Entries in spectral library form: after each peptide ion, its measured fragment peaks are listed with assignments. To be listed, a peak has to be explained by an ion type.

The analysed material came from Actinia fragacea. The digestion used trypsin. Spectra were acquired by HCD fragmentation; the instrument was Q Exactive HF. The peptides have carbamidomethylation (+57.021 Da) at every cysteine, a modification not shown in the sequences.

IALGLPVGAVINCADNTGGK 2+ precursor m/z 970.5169
m/z: 157.134 | I: 10 (a2);
m/z: 169.134 | I: 13 (int PV-CO);
m/z: 185.129 | I: 22 (b2);
m/z: 197.129 | I: 12 (int PV);
m/z: 242.150 | I: 27 (int ALG);
m/z: 284.197 | I: 24 (int LGL);
m/z: 325.187 | I: 21 (int PVGA);
m/z: 327.239 | I: 35 (a4);
m/z: 355.234 | I: 90 (b4);
m/z: 424.256 | I: 17 (int PVGAV);
m/z: 440.323 | I: 25 (a5);
m/z: 468.318 | I: 9 (b5);
m/z: 537.339 | I: 9 (int PVGAVI);
m/z: 736.861 | I: 25 (y15++);
m/z: 737.363 | I: 27 (y15++ isotope);
m/z: 822.339 | I: 11 (y8);
m/z: 936.383 | I: 28 (y9);
m/z: 1049.467 | I: 32 (y10);
m/z: 1148.533 | I: 19 (y11);
m/z: 1219.565 | I: 9 (y12);
m/z: 1276.593 | I: 28 (y13);
m/z: 1375.658 | I: 9 (y14);
m/z: 1472.715 | I: 100 (y15)
P(correct): 0.98

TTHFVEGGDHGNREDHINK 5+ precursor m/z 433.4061
m/z: 102.055 | I: 39 (imm E);
m/z: 110.072 | I: 100 (imm H);
m/z: 120.081 | I: 69 (imm F);
m/z: 129.102 | I: 90 (y1-H2O);
m/z: 130.087 | I: 36 (y1-NH3);
m/z: 147.113 | I: 33 (y1);
m/z: 167.093 | I: 20 (int HG-CO);
m/z: 195.088 | I: 94 (int HG);
m/z: 239.114 | I: 42 (int TH);
m/z: 261.156 | I: 37 (y2);
m/z: 322.151 | I: 17 (b3-H2O);
m/z: 340.161 | I: 23 (b3);
m/z: 386.183 | I: 13 (int THF);
m/z: 407.202 | I: 11 (y10+++);
m/z: 469.218 | I: 10 (b4-H2O);
m/z: 483.559 | I: 28 (y13+++);
m/z: 487.229 | I: 17 (b4);
m/z: 511.299 | I: 15 (y4);
m/z: 541.769 | I: 15 (y9++);
m/z: 610.301 | I: 13 (y10++);
m/z: 724.833 | I: 13 (y13++);
m/z: 780.348 | I: 13 (y14-H2O++);
m/z: 789.354 | I: 19 (y14++)
P(correct): 0.99